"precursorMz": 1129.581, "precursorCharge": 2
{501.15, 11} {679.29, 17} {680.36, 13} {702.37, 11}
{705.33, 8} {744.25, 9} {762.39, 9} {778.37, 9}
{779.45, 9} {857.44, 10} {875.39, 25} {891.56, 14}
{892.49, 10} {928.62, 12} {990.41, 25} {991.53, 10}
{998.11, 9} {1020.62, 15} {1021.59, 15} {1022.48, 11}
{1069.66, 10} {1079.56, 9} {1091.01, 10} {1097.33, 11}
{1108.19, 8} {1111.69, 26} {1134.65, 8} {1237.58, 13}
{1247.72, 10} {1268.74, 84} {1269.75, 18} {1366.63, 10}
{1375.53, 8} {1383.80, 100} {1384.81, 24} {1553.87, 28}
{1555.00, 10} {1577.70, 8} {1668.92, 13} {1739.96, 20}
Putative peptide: EM(diox)LIADGIDPNELLNSLAAVK
Confidence: 35%
Alternatives: none in contention
Ion assignments: 702.37: y7, 705.33: b6, 744.25: b7-H2O, 762.39: b7, 857.44: b8-H2O, 875.39: b8, 928.62: y9, 990.41: b9, 991.53: b9+i, 1268.74: y12, 1269.75: y12+i, 1383.80: y13, 1384.81: y13+i, 1553.87: y15, 1555.00: y15+i, 1668.92: y16, 1739.96: y17

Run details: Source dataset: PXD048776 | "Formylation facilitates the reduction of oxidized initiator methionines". The origin of the sample is Escherichia coli. Experimental condition: method: C18 nanoLC, Orbitrap Fusion Lumos, positive mode, DDA CID. The proteins were cleaved with trypsin. Fragmented using CID. Fragments were measured at unit resolution, so match them within 0.5 m/z.